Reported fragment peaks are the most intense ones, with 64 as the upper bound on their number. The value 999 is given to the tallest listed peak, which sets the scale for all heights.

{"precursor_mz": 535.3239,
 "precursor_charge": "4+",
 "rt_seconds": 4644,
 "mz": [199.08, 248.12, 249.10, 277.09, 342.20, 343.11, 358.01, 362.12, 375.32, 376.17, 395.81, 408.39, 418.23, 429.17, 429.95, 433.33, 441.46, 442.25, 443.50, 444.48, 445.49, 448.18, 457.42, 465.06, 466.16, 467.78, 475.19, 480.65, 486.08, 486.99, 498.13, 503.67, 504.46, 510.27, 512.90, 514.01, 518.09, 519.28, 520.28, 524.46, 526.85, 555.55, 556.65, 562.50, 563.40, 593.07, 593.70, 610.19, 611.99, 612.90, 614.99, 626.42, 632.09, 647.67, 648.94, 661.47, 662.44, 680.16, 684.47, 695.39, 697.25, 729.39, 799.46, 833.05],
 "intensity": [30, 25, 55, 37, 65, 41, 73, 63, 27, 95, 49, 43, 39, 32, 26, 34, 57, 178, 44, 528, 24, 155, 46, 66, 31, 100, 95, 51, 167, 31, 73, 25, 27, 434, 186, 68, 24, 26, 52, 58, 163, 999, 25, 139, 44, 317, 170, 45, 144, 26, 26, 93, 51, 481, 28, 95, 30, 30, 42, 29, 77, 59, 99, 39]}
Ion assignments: 376.17 [y1] | 444.48 [y4(2+)] | 512.90 [y5(2+)] | 562.50 [y6(2+)] | 611.99 [y7(2+)] | 661.47 [y8(2+)] | 555.55 [y12(3+)] | 593.07 [y13(3+)] | 647.67 [y14(3+)] | 199.08 [b2] | 362.12 [b3] | 475.19 [b4] | 626.42 [b12(2+)]
Possible sequences:
- TPYLGDVAVVVHPGK(+229.16)K(+229.16): 0.99
PTMs: a TMT 6/10/11-plex tag on K15 and a TMT 6/10/11-plex tag on K16
Chemical formula: C94[13C]8H166N22[15N]2O25
Monoisotopic mass: 2137.2665 Da
Error: -0.0 ppm
Explained intensity: 50%
Source protein: Dihydropyrimidinase-related protein 5 (DPYSL5, Q9BPU6)
Location: 490-505
Species: Homo sapiens
Observed mass: 2137.266 Da

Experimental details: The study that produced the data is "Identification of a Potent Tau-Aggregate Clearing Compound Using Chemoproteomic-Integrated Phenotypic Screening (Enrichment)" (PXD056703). The sample under study is from Homo sapiens. Live SH-SY5Y cells treated with probe (5 µM) ± competitor (25 µM) 30 min; lysis, CuAAC click to biotin-azide, MeOH/CHCl3 precipitation, reduction/alkylation, streptavidin enrichment, on-bead trypsin digestion, TMT labelling, fractionation; Orbitrap Fusion Lumos. Conditions of this sample: strain: SH-SY5Y; material: cell lysate; extract: streptavidin enrichment of probe-labelled proteins. Digestion protease: trypsin. Acquired on Orbitrap Fusion Lumos with CID. Expect fragment mass errors of up to 0.5 m/z.